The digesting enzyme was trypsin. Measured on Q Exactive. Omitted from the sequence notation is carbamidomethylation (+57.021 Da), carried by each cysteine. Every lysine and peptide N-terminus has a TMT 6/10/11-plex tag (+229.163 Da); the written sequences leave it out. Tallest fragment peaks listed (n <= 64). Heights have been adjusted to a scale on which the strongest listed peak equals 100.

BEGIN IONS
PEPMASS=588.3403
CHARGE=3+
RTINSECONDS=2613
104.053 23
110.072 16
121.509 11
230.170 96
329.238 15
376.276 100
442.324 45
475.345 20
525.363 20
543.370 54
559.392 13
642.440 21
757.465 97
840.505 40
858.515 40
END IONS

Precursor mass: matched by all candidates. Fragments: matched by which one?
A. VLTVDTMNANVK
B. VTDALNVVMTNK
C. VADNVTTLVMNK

Result: A, VLTVDTMNANVK. Totals of matched b and y ions: 8 for A, 2 for B and 2 for C.

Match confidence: 99%
Ions assigned: y1 (376.276), y2 (475.345), b1 (329.238), b2 (442.324), b3 (543.370), b4 (642.440), b5 (757.465), b6 (858.515), b3-H2O (525.363), b6-H2O (840.505), imm(M) (104.053), tag ion (230.170)